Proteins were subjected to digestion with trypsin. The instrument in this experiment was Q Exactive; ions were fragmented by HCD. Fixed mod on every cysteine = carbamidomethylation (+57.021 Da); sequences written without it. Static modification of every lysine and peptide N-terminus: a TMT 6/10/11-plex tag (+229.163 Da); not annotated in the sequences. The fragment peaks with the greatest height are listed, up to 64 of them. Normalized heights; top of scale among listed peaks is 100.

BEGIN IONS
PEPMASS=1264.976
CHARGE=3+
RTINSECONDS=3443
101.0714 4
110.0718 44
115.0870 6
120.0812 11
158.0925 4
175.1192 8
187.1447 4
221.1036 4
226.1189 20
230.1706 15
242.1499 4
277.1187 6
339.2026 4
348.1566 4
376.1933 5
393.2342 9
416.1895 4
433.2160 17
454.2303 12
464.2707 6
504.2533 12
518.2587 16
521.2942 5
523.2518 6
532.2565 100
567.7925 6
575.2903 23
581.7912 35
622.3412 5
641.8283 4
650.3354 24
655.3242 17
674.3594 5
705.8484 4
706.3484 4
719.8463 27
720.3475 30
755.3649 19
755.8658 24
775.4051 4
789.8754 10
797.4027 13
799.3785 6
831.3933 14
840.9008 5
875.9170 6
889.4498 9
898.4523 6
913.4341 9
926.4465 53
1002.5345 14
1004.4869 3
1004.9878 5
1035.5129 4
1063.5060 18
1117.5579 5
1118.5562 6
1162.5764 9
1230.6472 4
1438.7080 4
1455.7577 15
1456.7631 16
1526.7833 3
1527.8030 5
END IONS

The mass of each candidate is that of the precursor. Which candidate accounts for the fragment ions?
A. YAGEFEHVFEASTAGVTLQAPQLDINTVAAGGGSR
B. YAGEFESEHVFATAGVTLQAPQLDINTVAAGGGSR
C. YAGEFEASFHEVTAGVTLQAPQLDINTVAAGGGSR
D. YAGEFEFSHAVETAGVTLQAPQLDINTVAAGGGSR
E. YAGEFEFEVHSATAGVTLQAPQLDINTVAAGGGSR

Which one? A, YAGEFEHVFEASTAGVTLQAPQLDINTVAAGGGSR.

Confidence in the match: near certain
Peak annotations: 532.2565 b7^2 | 926.4465 b6 | 110.0718 Imm-H | 581.7912 b8^2 | 720.3475 b10^2 isotope | 719.8463 b10^2 | 755.8658 b11^2 isotope | 650.3354 b4 | 575.2903 y7 | 226.1189 internal PQ | 755.3649 b11^2 | 1063.5060 b7 | 655.3242 b9^2 | 433.2160 y5 | 1456.7631 y15 isotope | 1455.7577 y15 | 230.1706 intact tag | 1002.5345 y11 | 797.4027 b5 | 504.2533 y6 | 454.2303 internal PQLD | 120.0812 Imm-F | 789.8754 b12-H2O^2 | 393.2342 b1 | 1162.5764 b8 | 913.4341 b15^2 | 889.4498 y10 | 175.1192 y1 | 898.4523 a6 | 464.2707 b2 | 277.1187 internal EF | 875.9170 b14-H2O^2 | 523.2518 b7-H2O^2 | 1118.5562 y12 isotope | 674.3594 y8 | 622.3412 a4 | 1117.5579 y12 | 376.1933 y4 | 521.2942 b3 | 1004.9878 b17-H2O^2 isotope | 101.0714 Imm-Q | 158.0925 y1-NH3 | 775.4051 y9 | 1230.6472 y13 | 1035.5129 a7 | 242.1499 internal LQ | 416.1895 y5-NH3 | 339.2026 internal PQL | 348.1566 internal FEA | 1526.7833 y16 | 1004.4869 b17-H2O^2